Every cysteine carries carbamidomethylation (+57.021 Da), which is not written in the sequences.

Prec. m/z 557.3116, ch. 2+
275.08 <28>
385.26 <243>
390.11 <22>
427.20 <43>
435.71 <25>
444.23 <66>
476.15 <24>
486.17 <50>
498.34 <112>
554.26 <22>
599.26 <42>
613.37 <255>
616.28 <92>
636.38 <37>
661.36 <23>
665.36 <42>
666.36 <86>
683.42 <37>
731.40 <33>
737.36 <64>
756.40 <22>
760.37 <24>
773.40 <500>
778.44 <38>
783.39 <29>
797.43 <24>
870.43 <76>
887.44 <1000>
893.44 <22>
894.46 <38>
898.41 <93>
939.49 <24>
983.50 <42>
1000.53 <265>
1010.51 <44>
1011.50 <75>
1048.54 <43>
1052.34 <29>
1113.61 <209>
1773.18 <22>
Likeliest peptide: LLNCDIPLR - 0.99
Molecular formula: C48H84N14O14S
Precursor mass error: +6.7 ppm
Explained intensity: 73%
Bond coverage: 6 of 8
From protein: NADH dehydrogenase subunit 7 (nad7, A0A222AK51)
Organism: Phytophthora nicotianae
Measured neutral mass: 1112.609 Da
Order not shown by the fragments: P7-R9
Fragment matches:
- internal NC, 275.08
- y3, 385.26
- internal NCD, 390.11
- y7-NH3 2+, 435.71
- y7 2+, 444.23
- y4, 498.34
- b5-NH3, 599.26
- y5, 613.37
- b5, 616.28
- y6, 773.40
- y7, 887.44
- y8-NH3, 983.50
- y8, 1000.53
- prec, 1113.61

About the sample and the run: The sample derives from Phytophthora nicotianae. Conditions of this sample: material: zoospore flagella membrane fraction; time: zoospore stage; medium: V8 liquid medium, then 2% water agar for 7 days, zoospores released in water; extract: membrane-enriched (Mem-PER), SDS-PAGE gel band in-gel tryptic digest. Proteins were subjected to digestion with trypsin. Instrument of acquisition: timsTOF Pro.